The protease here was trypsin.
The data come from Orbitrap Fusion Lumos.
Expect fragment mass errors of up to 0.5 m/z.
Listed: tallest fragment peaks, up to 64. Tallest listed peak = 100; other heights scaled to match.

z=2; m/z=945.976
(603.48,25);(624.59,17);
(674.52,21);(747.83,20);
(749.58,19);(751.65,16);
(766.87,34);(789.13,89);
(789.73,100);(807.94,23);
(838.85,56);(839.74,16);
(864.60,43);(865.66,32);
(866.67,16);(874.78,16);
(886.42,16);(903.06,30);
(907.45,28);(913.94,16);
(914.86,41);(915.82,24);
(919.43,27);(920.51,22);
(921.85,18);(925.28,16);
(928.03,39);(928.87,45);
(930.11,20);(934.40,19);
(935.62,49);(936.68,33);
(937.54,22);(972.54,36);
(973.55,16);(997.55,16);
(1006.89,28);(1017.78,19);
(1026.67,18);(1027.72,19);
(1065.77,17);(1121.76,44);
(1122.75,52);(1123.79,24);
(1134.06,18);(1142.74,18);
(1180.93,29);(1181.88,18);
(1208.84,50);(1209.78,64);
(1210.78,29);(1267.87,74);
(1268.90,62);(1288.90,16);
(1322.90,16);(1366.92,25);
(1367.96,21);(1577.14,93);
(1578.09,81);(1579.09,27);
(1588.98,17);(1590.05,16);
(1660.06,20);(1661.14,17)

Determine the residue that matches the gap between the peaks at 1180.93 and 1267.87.
Gap: 86.94 | Match: serine (S) | Residue mass: 87.03

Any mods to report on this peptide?
No, there is none to report.

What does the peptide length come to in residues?
Number of residues: 17.

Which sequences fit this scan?
- SQVPIVSYEDVAGEIER, very high, 99%

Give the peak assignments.
  1577.14 y14
  789.13 y14(2+)
  1578.09 y14 M+1
  1267.87 y11
  1268.90 y11 M+1
  838.85 y15(2+)
  1180.93 y10
  1366.92 y12
  603.48 y5
  674.52 y6
  1367.96 y12 M+1
  1017.78 y9
  1181.88 y10 M+1
  624.59 b6
  874.78 b8
  1288.90 b12